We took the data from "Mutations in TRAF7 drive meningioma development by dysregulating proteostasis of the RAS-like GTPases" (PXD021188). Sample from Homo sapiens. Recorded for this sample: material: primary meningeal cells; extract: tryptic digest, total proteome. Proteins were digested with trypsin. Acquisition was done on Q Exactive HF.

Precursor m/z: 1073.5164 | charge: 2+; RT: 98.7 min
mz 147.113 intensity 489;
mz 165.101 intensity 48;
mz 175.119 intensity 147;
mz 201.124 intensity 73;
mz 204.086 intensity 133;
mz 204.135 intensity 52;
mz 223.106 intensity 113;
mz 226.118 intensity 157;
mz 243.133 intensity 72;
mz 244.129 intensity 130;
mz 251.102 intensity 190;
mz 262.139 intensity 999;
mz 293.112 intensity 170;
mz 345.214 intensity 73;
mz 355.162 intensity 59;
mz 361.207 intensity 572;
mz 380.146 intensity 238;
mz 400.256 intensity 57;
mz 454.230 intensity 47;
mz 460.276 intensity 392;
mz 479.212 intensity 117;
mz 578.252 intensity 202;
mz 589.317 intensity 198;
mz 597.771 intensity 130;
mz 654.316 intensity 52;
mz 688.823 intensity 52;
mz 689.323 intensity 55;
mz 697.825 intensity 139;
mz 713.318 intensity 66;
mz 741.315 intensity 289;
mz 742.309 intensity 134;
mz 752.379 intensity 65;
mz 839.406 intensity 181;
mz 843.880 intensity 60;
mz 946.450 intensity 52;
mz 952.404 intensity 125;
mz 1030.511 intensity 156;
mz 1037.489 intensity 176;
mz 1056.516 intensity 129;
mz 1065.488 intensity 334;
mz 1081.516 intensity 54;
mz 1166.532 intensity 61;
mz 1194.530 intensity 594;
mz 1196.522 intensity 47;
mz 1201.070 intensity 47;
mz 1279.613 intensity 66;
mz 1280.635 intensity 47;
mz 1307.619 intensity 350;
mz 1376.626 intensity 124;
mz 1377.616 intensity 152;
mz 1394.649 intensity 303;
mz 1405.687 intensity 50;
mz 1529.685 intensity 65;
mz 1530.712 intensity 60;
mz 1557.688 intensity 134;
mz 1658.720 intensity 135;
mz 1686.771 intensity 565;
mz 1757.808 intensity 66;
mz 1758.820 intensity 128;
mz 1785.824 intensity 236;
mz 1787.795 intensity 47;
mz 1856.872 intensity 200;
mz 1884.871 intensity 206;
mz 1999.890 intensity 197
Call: FC[+57.0215]NRYPNIELSYEVVDK, 99%
Modified residues: carbamidomethylation on C2
Elemental formula: C96H144N24O30S
Precursor mass error: -0.9 ppm
Matched intensity: 79%
Backbone bonds with an ion: 12 of 16
Protein's organism: Homo sapiens
Order not fixed by the main ion series: F1-R4, P6-N7
Labelled peaks: 147.113 [y1], 262.139 [y2], 361.207 [y3], 460.276 [y4], 589.317 [y5], 752.379 [y6], 839.406 [y7], 578.252 [b4], 741.315 [b5], 952.404 [b7], 1065.488 [b8], 1194.530 [b9], 597.771 [b9 2+], 1307.619 [b10], 654.316 [b10 2+], 1394.649 [b11], 697.825 [b11 2+], 1686.771 [b13], 843.880 [b13 2+], 1785.824 [b14], 1884.871 [b15], 1999.890 [b16], 244.129 [y2-H2O], 1376.626 [b11-H2O], 1377.616 [b11-NH3], 688.823 [b11-H2O 2+], 689.323 [b11-NH3 2+], 713.318 [a5], 1037.489 [a8], 1166.532 [a9], 1279.613 [a10], 201.124 [int(LS)], 223.106 [int(SY-CO)], 243.133 [int(IE)], 251.102 [int(SY)], 293.112 [int(YE)], 380.146 [int(SYE)], 454.230 [int(PNIE)], 479.212 [int(SYEV)]